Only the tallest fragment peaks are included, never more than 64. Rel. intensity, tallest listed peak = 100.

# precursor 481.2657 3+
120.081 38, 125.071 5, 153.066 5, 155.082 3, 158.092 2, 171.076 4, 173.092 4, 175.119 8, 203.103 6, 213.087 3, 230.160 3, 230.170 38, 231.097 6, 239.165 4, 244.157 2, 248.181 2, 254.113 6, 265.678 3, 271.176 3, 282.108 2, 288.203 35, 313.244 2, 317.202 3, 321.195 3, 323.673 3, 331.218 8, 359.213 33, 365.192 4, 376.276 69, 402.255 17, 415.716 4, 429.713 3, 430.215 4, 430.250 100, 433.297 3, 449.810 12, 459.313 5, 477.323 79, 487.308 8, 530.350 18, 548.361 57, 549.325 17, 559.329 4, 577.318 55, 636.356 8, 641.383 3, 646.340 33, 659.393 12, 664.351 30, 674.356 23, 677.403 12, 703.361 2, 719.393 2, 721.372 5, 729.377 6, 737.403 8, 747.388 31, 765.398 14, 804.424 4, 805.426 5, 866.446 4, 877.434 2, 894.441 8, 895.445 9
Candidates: {"(+229.16)-EAFSTEATK(+229.16)": "probable, 90%"}
Modified residues: a TMT 6/10/11-plex tag on the N-terminus and a TMT 6/10/11-plex tag on K9
Chemical formula: C58[13C]8H106N12[15N]2O21
Calculated mass: 1440.7866 Da
Explained intensity: 80%
Neutral mass: 1440.775 Da
Residues the ladder does not order: none
Fragment assignments:
120.081 38 (F immonium), 125.071 5 (none), 153.066 5 (none), 155.082 3 (internal AT-H2O), 158.092 2 (none), 171.076 4 (none), 173.092 4 (internal AT), 175.119 8 (none), 203.103 6 (internal TE-CO), 213.087 3 (internal TE-H2O), 230.160 3 (y2-H2O++), 230.170 38 (tag ion), 231.097 6 (internal TE), 239.165 4 (y2++), 244.157 2 (none), 248.181 2 (none), 254.113 6 (none), 265.678 3 (y3-H2O++), 271.176 3 (none), 282.108 2 (none), 288.203 35 (none), 313.244 2 (none), 317.202 3 (none), 321.195 3 (none), 323.673 3 (none), 331.218 8 (a1+), 359.213 33 (b1+), 365.192 4 (none), 376.276 69 (y1+), 402.255 17 (a2+), 415.716 4 (none), 429.713 3 (none), 430.215 4 (none), 430.250 100 (b2+), 433.297 3 (none), 449.810 12 (none), 459.313 5 (y2-H2O+), 477.323 79 (y2+), 487.308 8 (none), 530.350 18 (y3-H2O+), 548.361 57 (y3+), 549.325 17 (a3+), 559.329 4 (none), 577.318 55 (b3+), 636.356 8 (a4+), 641.383 3 (none), 646.340 33 (b4-H2O+), 659.393 12 (y4-H2O+), 664.351 30 (b4+), 674.356 23 (none), 677.403 12 (y4+), 703.361 2 (none), 719.393 2 (none), 721.372 5 (none), 729.377 6 (none), 737.403 8 (a5+), 747.388 31 (b5-H2O+), 765.398 14 (b5+), 804.424 4 (none), 805.426 5 (none), 866.446 4 (a6+), 877.434 2 (none), 894.441 8 (b6+), 895.445 9 (b6+ iso1)

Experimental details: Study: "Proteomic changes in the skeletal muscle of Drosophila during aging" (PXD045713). The specimen is from Drosophila melanogaster. Experimental condition: run type: fraction series; strain: w1118; material: thorax (skeletal muscle), male; mixed conditions: age 1 week and 8 weeks; fraction: 10. Enzyme: trypsin. Tandem mass spectra were obtained on Orbitrap Fusion by means of HCD fragmentation.